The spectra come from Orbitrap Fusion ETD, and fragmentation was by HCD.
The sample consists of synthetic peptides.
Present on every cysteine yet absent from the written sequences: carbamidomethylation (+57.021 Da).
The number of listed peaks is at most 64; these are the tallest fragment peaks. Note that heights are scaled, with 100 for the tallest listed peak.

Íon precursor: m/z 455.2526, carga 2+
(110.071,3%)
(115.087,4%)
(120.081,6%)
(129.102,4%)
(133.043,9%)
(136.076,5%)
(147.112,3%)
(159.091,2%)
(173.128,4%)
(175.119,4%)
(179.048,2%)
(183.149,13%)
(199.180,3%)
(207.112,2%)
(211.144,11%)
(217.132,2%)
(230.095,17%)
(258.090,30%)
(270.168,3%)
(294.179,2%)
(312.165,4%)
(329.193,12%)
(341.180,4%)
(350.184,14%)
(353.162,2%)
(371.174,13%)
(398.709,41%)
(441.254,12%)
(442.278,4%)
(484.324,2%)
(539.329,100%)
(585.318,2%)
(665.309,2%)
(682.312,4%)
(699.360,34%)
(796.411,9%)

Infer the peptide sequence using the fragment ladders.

In neutral form, the 2+ precursor at m/z 455.2526 has a mass of 908.491 Da.

y ladder, starting at 19.018 for water plus a proton, read from the C-terminus:
y1 175.119: +156.101 = R
y3 329.193: +154.074 = a gap (could be G + P, in either order)
y4 442.278: +113.085 = L/I
y5 539.329: +97.051 = P
y6 699.360: +160.031 = C(+57.02)
y7 796.411: +97.051 = P
From the last y ion up to MH+: 113.09 = L/I

b fragments, read from the N-terminus, starting with one proton (1.007):
b2 211.144: +210.137 = a gap (could be L/I + P, in either order)
b3 371.174: +160.030 = C(+57.02)

That gives LPCPL[gap 154.074]R; these steps do not settle the rest. Leu and Ile weigh the same, so both are written L.

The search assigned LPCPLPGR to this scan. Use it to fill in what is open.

PG accounts for the 154.074 gap (calc. 154.074).
Its calculated mass is 908.490 Da, and the precursor gives 908.491.

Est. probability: 0.99
Ions assigned:
539.33: y5
398.71: y7++
699.36: y6
258.09: int(PC)
230.10: int(PC-CO)
350.18: y6++
371.17: b3
183.15: a2
329.19: y3
211.14: b2
133.04: imm. C(cam)
796.41: y7
175.12: y1
312.17: y3-NH3
442.28: y4
270.17: y5++
353.16: b3-H2O